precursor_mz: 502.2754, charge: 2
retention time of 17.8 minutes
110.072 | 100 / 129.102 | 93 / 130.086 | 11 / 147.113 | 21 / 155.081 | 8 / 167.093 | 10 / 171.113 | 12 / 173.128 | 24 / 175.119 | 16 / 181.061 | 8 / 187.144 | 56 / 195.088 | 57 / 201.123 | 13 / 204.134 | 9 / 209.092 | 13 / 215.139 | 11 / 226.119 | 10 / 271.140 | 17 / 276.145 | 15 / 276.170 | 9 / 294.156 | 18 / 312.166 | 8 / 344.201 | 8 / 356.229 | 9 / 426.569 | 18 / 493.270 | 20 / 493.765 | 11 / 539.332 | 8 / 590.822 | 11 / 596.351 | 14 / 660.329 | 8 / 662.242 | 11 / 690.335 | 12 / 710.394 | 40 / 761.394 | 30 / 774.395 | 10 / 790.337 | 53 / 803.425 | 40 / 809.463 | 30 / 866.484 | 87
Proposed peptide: HGVNGPIGPR, 99%
Modified residues: none; Precursor mass error: +0.3 ppm; Protein match: Vacuolar protein sorting-associated protein 27 (A0A0F7SQR6); Protein positions: 359-368
Labelled peaks: 110.072 H immonium, 155.081 internal GP, 167.093 a2, 171.113 internal IG, 175.119 y1, 195.088 b2, 271.140 internal GVN, 276.145 b3-H2O, 294.156 b3, 312.166 y3-NH3, 493.270 parent-H2O++, 493.765 parent-NH3++, 539.332 y5, 596.351 y6, 710.394 y7, 809.463 y8, 866.484 y9

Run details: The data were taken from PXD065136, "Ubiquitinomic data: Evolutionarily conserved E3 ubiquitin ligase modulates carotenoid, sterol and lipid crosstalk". The sample originates from Phaffia rhodozyma. Sample details: strain: CBS 6938; genotype: wild type; material: cells; time: 12 h culture; extract: K-ε-GG ubiquitin remnant peptide enrichment. Protease for the digest: trypsin. For these measurements the instrument was Q Exactive HF-X and fragmentation was done by HCD.